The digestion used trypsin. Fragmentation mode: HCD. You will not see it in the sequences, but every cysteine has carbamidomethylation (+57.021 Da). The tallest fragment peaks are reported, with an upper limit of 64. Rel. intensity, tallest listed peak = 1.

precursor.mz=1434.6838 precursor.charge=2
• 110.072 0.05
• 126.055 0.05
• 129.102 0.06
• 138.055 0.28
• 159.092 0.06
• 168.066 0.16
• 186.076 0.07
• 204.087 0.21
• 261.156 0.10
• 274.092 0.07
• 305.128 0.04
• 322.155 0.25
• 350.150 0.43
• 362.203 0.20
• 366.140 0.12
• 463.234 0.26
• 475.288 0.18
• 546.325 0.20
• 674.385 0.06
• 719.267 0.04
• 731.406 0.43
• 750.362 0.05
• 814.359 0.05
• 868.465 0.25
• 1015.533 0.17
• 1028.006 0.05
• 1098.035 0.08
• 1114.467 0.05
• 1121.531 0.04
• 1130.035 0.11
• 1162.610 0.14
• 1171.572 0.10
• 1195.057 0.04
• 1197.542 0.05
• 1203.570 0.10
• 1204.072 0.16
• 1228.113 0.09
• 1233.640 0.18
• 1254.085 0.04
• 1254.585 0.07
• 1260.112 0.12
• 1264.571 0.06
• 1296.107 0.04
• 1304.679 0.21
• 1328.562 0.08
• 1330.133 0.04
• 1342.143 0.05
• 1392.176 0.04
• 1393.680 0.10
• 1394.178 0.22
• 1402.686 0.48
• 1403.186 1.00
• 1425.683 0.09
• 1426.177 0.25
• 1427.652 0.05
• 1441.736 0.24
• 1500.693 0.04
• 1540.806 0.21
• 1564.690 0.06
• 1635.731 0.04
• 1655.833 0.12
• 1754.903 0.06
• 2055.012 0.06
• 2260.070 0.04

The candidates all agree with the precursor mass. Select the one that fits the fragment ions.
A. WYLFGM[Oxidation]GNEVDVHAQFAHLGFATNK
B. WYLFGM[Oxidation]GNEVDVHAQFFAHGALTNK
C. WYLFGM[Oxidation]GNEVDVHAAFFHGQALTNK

Chosen: C (WYLFGM[Oxidation]GNEVDVHAAFFHGQALTNK). Matches (b and y ions) = 22 for A, 25 for B and 29 for C.

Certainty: secure
Annotated peaks: [(1403.186, "p-CH4SO++ M+1"), (1402.686, "p-CH4SO++"), (731.406, "y7"), (350.150, "b2"), (463.234, "b3"), (868.465, "y8"), (1426.177, "p-NH3++"), (322.155, "a2"), (1441.736, "y13"), (1540.806, "y14"), (1304.679, "y12"), (546.325, "y5"), (362.203, "y3"), (1233.640, "y11"), (475.288, "y4"), (1015.533, "y9"), (1204.072, "y22++ M+1"), (1162.610, "y10"), (1655.833, "y15"), (1260.112, "y23++"), (1130.035, "y21++"), (1203.570, "y22++"), (1171.572, "y22-CH4SO++"), (261.156, "y2"), (1228.113, "y23-CH4SO++"), (1425.683, "p-H2O++"), (1328.562, "b11"), (1098.035, "y21-CH4SO++"), (1254.585, "b22++ M+1"), (674.385, "y6"), (1264.571, "b11-CH4SO"), (1754.903, "y16"), (1564.690, "b13"), (2055.012, "y19"), (159.092, "imm W"), (129.102, "y1-H2O"), (750.362, "b6-CH4SO"), (1114.467, "b9"), (1028.006, "y19++"), (1197.542, "b21++"), (110.072, "imm H"), (814.359, "b6"), (1635.731, "b14"), (1121.531, "y21-NH3++"), (1500.693, "b13-CH4SO"), (1254.085, "b22++"), (1195.057, "y22-NH3++"), (1296.107, "b23-NH3++")]